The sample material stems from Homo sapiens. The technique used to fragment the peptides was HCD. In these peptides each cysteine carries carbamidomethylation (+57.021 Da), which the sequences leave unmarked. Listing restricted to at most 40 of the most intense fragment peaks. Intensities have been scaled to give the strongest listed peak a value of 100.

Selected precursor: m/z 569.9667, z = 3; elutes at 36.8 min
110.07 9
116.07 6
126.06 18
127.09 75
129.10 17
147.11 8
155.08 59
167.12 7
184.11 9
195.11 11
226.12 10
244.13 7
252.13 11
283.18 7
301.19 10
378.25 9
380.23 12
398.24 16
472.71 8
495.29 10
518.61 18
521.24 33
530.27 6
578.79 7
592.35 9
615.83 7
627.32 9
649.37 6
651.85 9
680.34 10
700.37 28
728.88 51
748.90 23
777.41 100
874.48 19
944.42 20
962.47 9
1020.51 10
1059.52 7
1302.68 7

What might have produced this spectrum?
GPPPQ(+0.98)GGNKPQGPPPPGK, very likely; or GPPPQGGN(+0.98)KPQGPPPPGK, long shot
The fragments leave the site open.

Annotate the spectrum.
{"127.09": "a2", "129.10": "y1-H2O", "147.11": "y1", "155.08": "b2", "167.12": "PP-CO internal", "195.11": "PP internal", "226.12": "PQ internal", "252.13": "b3", "283.18": "y3-H2O", "301.19": "y3", "380.23": "y4-H2O", "398.24": "y4", "495.29": "y5", "518.61": "y16+++", "530.27": "b11++", "592.35": "y6", "615.83": "y13++", "649.37": "y7", "728.88": "y15++", "777.41": "y16++", "874.48": "y9", "1059.52": "b11"}